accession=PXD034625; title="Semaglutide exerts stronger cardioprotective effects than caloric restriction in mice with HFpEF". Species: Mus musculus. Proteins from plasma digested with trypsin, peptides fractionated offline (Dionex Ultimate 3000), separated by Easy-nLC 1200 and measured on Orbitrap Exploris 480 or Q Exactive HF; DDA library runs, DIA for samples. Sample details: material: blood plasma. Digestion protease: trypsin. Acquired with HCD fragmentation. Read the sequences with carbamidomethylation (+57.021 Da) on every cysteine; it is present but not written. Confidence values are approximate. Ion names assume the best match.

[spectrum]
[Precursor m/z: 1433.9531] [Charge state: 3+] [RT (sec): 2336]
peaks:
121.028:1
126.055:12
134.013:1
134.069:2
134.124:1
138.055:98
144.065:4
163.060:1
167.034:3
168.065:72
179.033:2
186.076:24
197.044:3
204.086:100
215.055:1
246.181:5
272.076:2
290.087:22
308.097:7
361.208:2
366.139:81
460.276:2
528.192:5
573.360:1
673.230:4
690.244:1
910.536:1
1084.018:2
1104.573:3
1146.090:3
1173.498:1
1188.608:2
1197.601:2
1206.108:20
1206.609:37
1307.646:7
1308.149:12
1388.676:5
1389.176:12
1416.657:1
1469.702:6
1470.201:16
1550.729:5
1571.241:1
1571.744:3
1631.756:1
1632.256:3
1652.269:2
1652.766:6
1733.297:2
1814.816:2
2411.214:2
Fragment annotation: oxonium HexNAc 204.086 | oxonium HexNAc fragment 138.055 | oxonium HexHexNAc 366.139 | oxonium HexNAc-2H2O 168.065 | Y1++ isotope 1206.609 | oxonium HexNAc-H2O 186.076 | oxonium NeuGc-H2O 290.087 | Y1++ 1206.108 | Y4++ isotope 1470.201 | Y3++ isotope 1389.176 | Y2++ isotope 1308.149 | oxonium NeuGc 308.097 | Y2++ 1307.646 | Y4++ 1469.702 | oxonium Hex2HexNAc 528.192 | y2 246.181 | Y3++ 1388.676 | Y5++ 1550.729 | oxonium HexNAc fragment 144.065 | Y0++ 1104.573 | y4 460.276 | y3 361.208 | Y1 2411.214 | y5 573.360
Peptide call: IN(HexNAc4Hex6NeuGc1)VSYTGERPSSNMVIVDVK, probability 0.90
Modified residues: an N-glycan of composition HexNAc4Hex6NeuGc1 on N2
Elemental formula: C174H287N31O91S
Monoisotopic mass: 4298.8504 Da
Intensity explained: 89%
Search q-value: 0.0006
From protein: Pregnancy zone protein (Pzp, Q61838)
Location: 1384-1403
Protein's organism: Mus musculus
Order not shown by the fragments: I1-V15, V19-K20